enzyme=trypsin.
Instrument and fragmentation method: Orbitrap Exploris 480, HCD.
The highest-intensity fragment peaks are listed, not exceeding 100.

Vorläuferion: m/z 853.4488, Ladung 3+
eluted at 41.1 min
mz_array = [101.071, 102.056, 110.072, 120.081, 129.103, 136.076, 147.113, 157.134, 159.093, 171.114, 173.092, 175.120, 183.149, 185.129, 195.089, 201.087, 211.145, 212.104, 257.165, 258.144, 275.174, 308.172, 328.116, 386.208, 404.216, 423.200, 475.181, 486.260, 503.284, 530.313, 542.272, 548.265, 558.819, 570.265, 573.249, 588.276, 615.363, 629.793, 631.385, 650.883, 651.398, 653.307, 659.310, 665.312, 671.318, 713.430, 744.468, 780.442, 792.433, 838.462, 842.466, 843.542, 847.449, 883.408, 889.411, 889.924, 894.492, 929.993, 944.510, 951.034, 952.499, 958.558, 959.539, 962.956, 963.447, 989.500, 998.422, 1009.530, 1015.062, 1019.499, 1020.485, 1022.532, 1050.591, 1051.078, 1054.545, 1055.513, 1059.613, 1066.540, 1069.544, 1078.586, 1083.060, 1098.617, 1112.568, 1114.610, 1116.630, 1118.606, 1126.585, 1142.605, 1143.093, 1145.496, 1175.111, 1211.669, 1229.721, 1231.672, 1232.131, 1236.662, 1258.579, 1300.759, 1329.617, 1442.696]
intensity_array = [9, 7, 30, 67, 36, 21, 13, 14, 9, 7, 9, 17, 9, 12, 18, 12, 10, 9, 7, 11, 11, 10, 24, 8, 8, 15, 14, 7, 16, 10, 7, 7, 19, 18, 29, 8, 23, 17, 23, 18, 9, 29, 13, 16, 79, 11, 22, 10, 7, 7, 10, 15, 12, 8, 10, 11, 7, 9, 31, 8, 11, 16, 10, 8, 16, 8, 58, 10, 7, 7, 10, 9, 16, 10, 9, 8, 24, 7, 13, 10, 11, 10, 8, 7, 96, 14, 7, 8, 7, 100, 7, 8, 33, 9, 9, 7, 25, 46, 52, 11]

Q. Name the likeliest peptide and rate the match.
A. HGIDFTPN(+0.98)DFIAIGTDVLKVEQK
Assignment confidence: near certain, 98%

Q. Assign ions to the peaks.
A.
101.071 immonium Q
102.056 immonium E
110.072 immonium H
120.081 immonium F
129.103 y1-H2O
147.113 y1
157.134 int(IA-CO)
171.114 int(GI)
185.129 int(IA)
195.089 b2
212.104 b4^2
258.144 y2-NH3
275.174 y2
308.172 b3
328.116 int(PN(+0.98)D)
386.208 y3-H2O
404.216 y3
423.200 b4
475.181 int(PN(+0.98)DF)
486.260 y4-NH3
503.284 y4
530.313 y9^2
542.272 a5
558.819 y10^2
570.265 b5
573.249 b10^2
615.363 y11^2
629.793 b11^2
631.385 y5
650.883 y12^2
653.307 b6-H2O
659.310 int(PN(+0.98)DFIA)
665.312 b12^2
671.318 b6
744.468 y6
838.462 y15^2
843.542 y7
847.449 precursor-H2O^3
883.408 b8
944.510 y17^2
958.558 y8
998.422 b9
1059.613 y9
1069.544 b20-NH3^2
1098.617 y10-H2O
1116.630 y10
1145.496 b10
1229.721 y11
1258.579 b11
1300.759 y12
1329.617 b12
1442.696 b13

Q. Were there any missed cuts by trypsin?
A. The sequence shows 1: after K19.

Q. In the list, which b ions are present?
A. b2, b3, b4, b5, b6, b8, b9, b10, b11, b12 and b13.

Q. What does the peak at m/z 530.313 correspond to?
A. Peak at m/z 530.313, assigned y9^2: the last 9 residues (TDVLKVEQK), charge 2+.

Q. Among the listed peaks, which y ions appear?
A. y1, y2, y3, y4, y5, y6, y7, y8, y9, y10, y11, y12, y15 and y17.